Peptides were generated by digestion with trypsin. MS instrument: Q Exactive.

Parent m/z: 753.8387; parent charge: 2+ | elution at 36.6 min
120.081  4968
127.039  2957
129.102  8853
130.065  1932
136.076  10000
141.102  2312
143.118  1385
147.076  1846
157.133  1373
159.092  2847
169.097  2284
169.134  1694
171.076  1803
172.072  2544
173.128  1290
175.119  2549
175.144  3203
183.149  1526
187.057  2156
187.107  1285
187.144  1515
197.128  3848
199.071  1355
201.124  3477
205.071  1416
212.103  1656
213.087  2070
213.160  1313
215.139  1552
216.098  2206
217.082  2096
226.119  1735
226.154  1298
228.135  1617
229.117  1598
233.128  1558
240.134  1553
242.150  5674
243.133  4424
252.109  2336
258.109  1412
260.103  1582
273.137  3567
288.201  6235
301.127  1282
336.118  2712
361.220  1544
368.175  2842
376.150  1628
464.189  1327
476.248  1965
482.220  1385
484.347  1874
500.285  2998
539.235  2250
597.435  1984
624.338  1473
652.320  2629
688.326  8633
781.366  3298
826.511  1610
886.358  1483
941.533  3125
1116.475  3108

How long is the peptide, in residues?
The peptide is 13 residues long.

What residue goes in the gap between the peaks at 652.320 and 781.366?
The residue mass of glutamate (E) is 129.043, which matches the gap of 129.046.

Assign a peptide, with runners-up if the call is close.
{"MVHNGIEYGDMQL": 0.99}

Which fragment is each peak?
136.076 [imm Y] | 242.150 [y2-H2O] | 243.133 [y2-NH3] | 336.118 [internal YGD] | 368.175 [b3] | 482.220 [b4] | 539.235 [b5] | 652.320 [b6] | 688.326 [y12++] | 781.366 [b7] | 1116.475 [b10]

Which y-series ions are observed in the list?
y12.

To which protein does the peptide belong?
6-phosphogluconate dehydrogenase, decarboxylating (AA0117_g11404, A0A177D5X7, Alternaria alternata), residues 188 to 200; the same sequence is also encoded elsewhere (other genes: 3).

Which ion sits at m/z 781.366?
The peak at m/z 781.366 comes from b7, that is, the first 7 residues (MVHNGIE), charge 1+.